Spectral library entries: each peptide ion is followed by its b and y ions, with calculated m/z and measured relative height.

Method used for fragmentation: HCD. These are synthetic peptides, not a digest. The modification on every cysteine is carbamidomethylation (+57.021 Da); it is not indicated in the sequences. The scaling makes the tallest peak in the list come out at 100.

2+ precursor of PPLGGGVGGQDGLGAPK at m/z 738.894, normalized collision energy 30
147.113 11 y1
195.113 4 b2
244.166 100 y2
308.197 8 b3
315.203 9 y3
365.218 4 b4
372.224 14 y4
422.240 2 b5
479.261 3 b6
485.308 2 y5
542.330 15 y6
578.330 12 b7
585.299 2 y14^2
635.351 3 b8
641.841 2 y15^2
657.357 4 y7
690.367 42 y16^2
692.373 2 b9
820.431 8 b10
842.437 4 y9
899.458 12 y10
935.458 17 b11
992.480 11 b12
1055.548 2 y12
1105.564 6 b13
1112.569 4 y13
1162.585 5 b14
1169.591 13 y14
1233.622 21 b15
1282.675 5 y15
1379.728 3 y16

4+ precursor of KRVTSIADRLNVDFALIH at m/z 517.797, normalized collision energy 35
156.077 100 y1
191.626 1 y3^2
192.640 1 b3^2
227.145 1 y4^2
243.163 1 b4^2
269.161 26 y2
285.203 1 b2
286.679 3 b5^2
300.679 3 y5^2
343.221 3 b6^2
378.740 1 b7^2
380.900 1 b10^3
382.245 11 y3
384.272 1 b3
418.914 7 b11^3
451.937 1 b12^3
453.282 16 y4
485.319 2 b4
490.279 8 b13^3
514.304 2 b9^2
539.302 1 b14^3
570.846 3 b10^2
572.352 8 b5
599.341 3 y10^2
600.350 12 y5
627.867 32 b11^2
647.362 1 y17^3
656.854 6 y11^2
677.402 4 b12^2
685.436 3 b6
692.373 24 y12^2
715.377 6 y6
734.915 34 b13^2
748.915 3 y13^2
792.431 1 y14^2
808.449 8 b14^2
814.446 1 y7
843.968 14 b15^2
871.500 1 b8
892.489 1 y16^2
900.510 7 b16^2
928.489 1 y8

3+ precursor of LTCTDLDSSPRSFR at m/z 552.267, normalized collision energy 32
175.119 6 y1
215.139 15 b2
322.187 1 y2
331.690 1 y5^2
375.170 1 b3
375.206 2 y6^2
409.219 2 y3
418.722 52 y7^2
476.236 12 y8^2
532.778 42 y9^2
590.291 35 y10^2
623.790 1 b11^2
640.815 67 y11^2
662.373 2 y5
667.306 1 b12^2
704.328 1 b6
720.830 100 y12^2
771.354 38 y13^2
836.437 3 y7
951.464 1 y8
1064.548 1 y9
1179.575 1 y10

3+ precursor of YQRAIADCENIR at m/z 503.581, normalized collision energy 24
175.119 21 y1
224.619 2 b3^2
260.137 18 b4^2
288.203 17 y2
292.129 12 b2
316.679 35 b5^2
346.163 51 y5^2
352.198 18 b6^2
402.246 66 y3
403.677 34 y6^2
409.711 58 b7^2
439.195 20 y7^2
448.230 8 b3
489.727 10 b8^2
519.267 39 b4
531.289 91 y4
609.306 64 y10^2
611.269 3 b10^2
632.352 64 b5
673.336 60 y11^2
691.319 99 y5
703.389 53 b6
806.346 100 y6
818.416 47 b7
877.383 75 y7
978.446 8 b8

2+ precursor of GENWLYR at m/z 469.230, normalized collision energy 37
175.119 75 y1
187.071 46 b2
338.182 88 y2
451.266 100 y3
637.346 64 y4
751.389 55 y5

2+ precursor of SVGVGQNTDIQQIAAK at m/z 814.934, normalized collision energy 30
147.113 28 y1
187.108 40 b2
218.150 32 y2
244.129 100 b3
289.187 67 y3
343.198 17 b4
400.219 4 b5
402.271 23 y4
528.278 6 b6
530.330 21 y5
615.328 5 y11^2
642.321 5 b7
658.388 31 y6
693.373 5 y13^2
721.884 6 y14^2
771.472 23 y7
886.499 28 y8
987.547 23 y9
1101.590 50 y10
1227.596 5 b12
1229.648 11 y11
1286.670 64 y12
1442.760 7 y14

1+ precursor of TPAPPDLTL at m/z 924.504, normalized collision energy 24
199.108 1 b2
270.145 1 b3
367.198 4 b4
558.313 2 y5
579.277 7 b6
655.366 100 y6
692.361 20 b7
726.403 20 y7
793.409 13 b8
823.456 4 y8

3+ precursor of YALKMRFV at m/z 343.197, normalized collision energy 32
118.086 4 y1
235.108 4 b2
265.155 5 y2
340.699 15 y5^2
397.241 4 y6^2
421.256 15 y3
432.760 6 y7^2
552.296 100 y4
680.391 97 y5
793.475 6 y6